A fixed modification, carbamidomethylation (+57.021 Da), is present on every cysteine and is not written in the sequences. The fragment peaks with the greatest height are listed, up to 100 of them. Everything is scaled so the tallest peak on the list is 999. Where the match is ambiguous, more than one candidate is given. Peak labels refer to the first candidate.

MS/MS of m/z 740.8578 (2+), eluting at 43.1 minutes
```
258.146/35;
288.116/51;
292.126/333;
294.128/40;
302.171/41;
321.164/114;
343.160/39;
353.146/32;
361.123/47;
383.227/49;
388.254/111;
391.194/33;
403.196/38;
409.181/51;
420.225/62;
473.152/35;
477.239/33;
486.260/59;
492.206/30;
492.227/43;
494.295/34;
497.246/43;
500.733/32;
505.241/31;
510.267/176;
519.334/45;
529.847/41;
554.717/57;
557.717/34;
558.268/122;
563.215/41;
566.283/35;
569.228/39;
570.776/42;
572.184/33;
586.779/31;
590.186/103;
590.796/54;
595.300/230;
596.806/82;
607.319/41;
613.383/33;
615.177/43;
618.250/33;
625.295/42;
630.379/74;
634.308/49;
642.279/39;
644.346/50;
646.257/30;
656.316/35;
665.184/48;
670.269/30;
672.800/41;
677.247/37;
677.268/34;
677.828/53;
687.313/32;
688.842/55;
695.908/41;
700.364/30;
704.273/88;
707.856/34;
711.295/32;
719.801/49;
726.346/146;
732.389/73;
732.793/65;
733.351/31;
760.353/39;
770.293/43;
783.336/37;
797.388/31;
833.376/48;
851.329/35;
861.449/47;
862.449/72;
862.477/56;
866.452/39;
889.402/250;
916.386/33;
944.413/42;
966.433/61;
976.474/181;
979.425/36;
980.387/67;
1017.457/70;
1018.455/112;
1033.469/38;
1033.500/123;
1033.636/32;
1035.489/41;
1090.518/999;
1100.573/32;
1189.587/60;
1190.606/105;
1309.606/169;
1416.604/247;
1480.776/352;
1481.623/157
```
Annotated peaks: 258.146 y2-NH3 | 292.126 b3 | 388.254 y3 | 391.194 b4 | 505.241 b6 | 586.779 y11-NH3++ | 595.300 y11++ | 630.379 y5 | 851.329 b9 | 861.449 y7 | 976.474 y8 | 980.387 b10 | 1033.500 y9 | 1090.518 y10 | 1189.587 y11
ID: AGYVGGDCAEILQK (confidence 99%)
Chemical formula: C63H101N17O22S | Precursor error: -1.2 ppm | Share of listed intensity explained: 31% | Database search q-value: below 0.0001 | Order taken from the database: A1-Y3, C8-A9, L12-K14

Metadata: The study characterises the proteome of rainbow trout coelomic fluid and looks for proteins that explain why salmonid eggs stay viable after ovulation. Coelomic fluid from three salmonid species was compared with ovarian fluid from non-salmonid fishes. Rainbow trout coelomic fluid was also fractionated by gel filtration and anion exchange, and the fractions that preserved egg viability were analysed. Enzyme used for proteolysis: trypsin. Data acquired on timsTOF Pro.